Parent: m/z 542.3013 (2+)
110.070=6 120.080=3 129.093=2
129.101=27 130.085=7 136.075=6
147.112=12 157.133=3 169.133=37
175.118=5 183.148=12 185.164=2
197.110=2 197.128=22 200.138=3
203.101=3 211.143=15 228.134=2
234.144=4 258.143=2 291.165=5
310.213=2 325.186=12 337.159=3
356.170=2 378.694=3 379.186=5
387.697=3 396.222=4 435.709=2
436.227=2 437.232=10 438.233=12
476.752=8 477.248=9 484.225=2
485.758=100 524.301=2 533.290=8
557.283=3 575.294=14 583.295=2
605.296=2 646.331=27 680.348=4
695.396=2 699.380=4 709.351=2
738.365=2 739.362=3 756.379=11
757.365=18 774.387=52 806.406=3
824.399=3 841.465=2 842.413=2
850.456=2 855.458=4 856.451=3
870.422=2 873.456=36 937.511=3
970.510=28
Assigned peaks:
immonium H: 110.07
immonium F: 120.08
y1-H2O: 129.10
y1-NH3: 130.09
y1: 147.11
internal PV-CO: 169.13
a2: 183.15
internal PV: 197.13
internal VQ-CO: 200.14
b2: 211.14
internal VQ: 228.13
y2: 234.14
y3: 291.17
b3: 310.21
internal PVQ: 325.19
internal QAH: 337.16
internal AHF: 356.17
y7-H2O++: 378.69
y7-NH3++: 379.19
y7++: 387.70
internal PVQA: 396.22
internal VQAH: 436.23
y8++: 437.23
y4: 438.23
y9-H2O++: 476.75
y9-NH3++: 477.25
internal QAHF: 484.23
y9++: 485.76
precursor-H2O++: 533.29
y5-H2O: 557.28
y5: 575.29
y6: 646.33
internal PVQAHF: 680.35
y7-H2O: 756.38
y7-NH3: 757.37
y7: 774.39
b8: 850.46
y8: 873.46
y9: 970.51
Best candidate: IPVQAHFGSK - almost certain
PTMs: none
Molecular formula: C50H78N14O13
Share of listed intensity explained: 89%
Bonds covered: 9 of 9
Neutral mass: 1082.588 Da
Order taken from the database: none

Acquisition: Recorded for this sample: organism: Dichocoenia stokesii; material: coral nubbin (tissue with skeleton). enzyme=trypsin. The data come from Orbitrap Fusion Lumos.